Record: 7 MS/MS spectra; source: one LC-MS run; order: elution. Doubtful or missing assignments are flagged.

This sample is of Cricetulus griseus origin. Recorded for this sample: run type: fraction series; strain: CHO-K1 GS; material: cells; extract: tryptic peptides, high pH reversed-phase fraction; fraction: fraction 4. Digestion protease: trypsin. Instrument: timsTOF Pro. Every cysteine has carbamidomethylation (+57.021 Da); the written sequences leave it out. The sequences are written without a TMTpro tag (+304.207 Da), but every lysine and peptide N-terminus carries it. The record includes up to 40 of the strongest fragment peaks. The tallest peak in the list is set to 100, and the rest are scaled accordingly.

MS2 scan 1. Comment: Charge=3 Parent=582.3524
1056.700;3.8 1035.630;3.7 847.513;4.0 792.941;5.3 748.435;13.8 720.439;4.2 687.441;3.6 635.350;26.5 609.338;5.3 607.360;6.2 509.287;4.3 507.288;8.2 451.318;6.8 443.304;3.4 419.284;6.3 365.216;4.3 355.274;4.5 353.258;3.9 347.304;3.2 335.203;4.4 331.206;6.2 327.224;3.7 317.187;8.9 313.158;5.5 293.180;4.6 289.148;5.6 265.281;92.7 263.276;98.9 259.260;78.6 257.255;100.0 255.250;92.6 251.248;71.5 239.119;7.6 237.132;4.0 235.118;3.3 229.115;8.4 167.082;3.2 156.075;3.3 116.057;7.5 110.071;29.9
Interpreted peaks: 451.318 y1 +K, 687.441 y3 +HV, 507.288 b2 +MA, 635.350 b3 +Q, 748.435 b4 +L, 847.513 b5 +V, 607.360 a3, 720.439 a4, 110.071 immonium H
Best hit: MAQLVPNHVK 0.65; else something else 0.35
Precursor neutral mass: 1744.035 Da

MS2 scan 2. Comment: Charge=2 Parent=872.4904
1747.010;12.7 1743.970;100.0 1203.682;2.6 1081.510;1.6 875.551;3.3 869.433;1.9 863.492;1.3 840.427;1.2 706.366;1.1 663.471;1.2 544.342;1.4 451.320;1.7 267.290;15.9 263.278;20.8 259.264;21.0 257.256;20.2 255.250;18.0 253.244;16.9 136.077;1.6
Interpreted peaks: 451.320 y1 +K, 663.471 y3 +VL, 875.551 y5 +PD, 706.366 b5, 869.433 b6 +Y, 1081.510 b8 +PD, 863.492 prec-18^2, 1743.970 prec, 136.077 immonium Y
Best hit: SSGT[-18.0106]SYPDVLK 0.15; else S[-18.0106]SGTSYPDVLK 0.10; else SS[-18.0106]GTSYPDVLK 0.10; else SSGTS[-18.0106]YPDVLK 0.10; else something else 0.55
Precursor neutral mass: 1742.966 Da

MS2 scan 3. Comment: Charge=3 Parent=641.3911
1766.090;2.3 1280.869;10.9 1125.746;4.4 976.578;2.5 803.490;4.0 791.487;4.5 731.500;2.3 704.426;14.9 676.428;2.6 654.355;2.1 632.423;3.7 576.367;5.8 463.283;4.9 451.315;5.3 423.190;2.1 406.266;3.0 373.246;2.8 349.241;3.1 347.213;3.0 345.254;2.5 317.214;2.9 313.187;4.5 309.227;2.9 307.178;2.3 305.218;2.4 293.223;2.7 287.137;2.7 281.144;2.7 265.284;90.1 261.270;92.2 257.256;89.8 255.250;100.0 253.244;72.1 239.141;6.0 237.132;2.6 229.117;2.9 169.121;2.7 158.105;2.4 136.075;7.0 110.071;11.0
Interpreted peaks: 451.315 y1 +K, 317.214 y3^2 +S[-18.0106]L, 791.487 y5 +GT, 463.283 b2 +GT, 576.367 b3 +I, 704.426 b4 +Q, 803.490 b5 +V, 676.428 a4
Best hit: GTIQVVTQGTS[-18.0106]LK 0.25; else GTIQVVTQGT[-18.0106]SLK 0.10; else something else 0.65
Precursor neutral mass: 1921.151 Da

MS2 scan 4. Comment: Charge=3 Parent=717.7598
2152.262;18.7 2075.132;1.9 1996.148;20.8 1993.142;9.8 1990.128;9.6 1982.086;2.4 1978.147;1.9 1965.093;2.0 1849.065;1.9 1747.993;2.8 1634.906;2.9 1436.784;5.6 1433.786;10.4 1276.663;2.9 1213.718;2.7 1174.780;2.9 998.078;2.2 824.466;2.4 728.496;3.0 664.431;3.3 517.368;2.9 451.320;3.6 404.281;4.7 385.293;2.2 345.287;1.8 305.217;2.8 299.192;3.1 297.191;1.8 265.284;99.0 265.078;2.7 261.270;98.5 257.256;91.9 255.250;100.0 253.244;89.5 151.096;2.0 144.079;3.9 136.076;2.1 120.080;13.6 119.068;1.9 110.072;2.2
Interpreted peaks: 451.320 y1 +K, 1634.906 y8, 1747.993 y9 +L, 404.281 b1 +V, 517.368 b2 +L, 664.431 b3 +F, 824.466 b4 +C, 120.080 immonium F, 305.217 intact tag
Best hit: VLFCLSEDKK 0.75; else something else 0.25
Precursor neutral mass: 2150.258 Da

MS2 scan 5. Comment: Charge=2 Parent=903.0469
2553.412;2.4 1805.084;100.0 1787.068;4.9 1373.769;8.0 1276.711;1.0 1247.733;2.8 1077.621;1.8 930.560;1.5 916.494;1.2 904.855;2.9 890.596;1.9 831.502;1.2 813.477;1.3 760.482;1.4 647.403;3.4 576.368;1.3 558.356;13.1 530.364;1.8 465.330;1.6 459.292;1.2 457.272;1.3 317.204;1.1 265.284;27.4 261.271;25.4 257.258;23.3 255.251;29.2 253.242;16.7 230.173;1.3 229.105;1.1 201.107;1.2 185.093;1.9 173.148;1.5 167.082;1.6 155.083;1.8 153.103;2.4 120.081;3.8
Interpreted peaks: 890.596 y5, 1247.733 y8 +PME, 459.292 b2 +PG, 558.356 b3 +V, 760.482 y4-17, 530.364 a3, 1805.084 prec
Best hit: PGVPMEIVLNK 0.50; else something else 0.50
Precursor neutral mass: 1804.079 Da

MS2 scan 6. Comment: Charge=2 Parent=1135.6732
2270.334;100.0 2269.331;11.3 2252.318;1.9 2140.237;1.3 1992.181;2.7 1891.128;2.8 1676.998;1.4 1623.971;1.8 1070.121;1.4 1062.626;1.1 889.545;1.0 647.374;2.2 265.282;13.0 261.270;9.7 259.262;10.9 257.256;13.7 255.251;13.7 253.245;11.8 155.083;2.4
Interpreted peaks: 647.374 y6, 1623.971 b9, 1891.128 b12 +PGI, 1992.181 b13 +T, 1070.121 b14^2 +F, 2270.334 prec
Best hit: QIFGEAIKQPGITFI 0.90
Chemical formula: C95[13C]14H174N20[15N]4O27 | Monoisotopic mass: 2269.3331 Da | Bonds covered: 4 of 14 | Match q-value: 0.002 | From protein: Cathepsin D (Ctsd, G3I4W7) | Residues: 173-187 | Precursor neutral mass: 2269.332 Da

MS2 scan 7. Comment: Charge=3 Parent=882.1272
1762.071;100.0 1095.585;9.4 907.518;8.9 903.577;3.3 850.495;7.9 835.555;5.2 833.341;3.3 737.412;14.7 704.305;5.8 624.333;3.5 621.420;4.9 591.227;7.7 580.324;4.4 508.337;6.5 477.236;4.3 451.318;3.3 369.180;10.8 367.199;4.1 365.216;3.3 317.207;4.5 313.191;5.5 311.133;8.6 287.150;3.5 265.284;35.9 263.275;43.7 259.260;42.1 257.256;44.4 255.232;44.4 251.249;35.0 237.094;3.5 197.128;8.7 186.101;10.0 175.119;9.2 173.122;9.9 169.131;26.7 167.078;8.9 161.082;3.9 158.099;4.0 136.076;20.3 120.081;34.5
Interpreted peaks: 477.236 y4, 624.333 b3 +FDG, 737.412 b4 +I, 850.495 b5 +L, 907.518 b6 +G, 1095.585 b8 +MG, 120.081 immonium F, 136.076 immonium Y
Best hit: FDGILGMGYPSISVNNVVPVFD 0.85; else something else 0.15
Chemical formula: C116[13C]7H187N25[15N]2O35S | Monoisotopic mass: 2643.3579 Da | Bonds covered: 6 of 21 | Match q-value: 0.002 | From protein: Cathepsin D (Ctsd, G3I4W7) | Residues: 191-212 | Precursor neutral mass: 2643.360 Da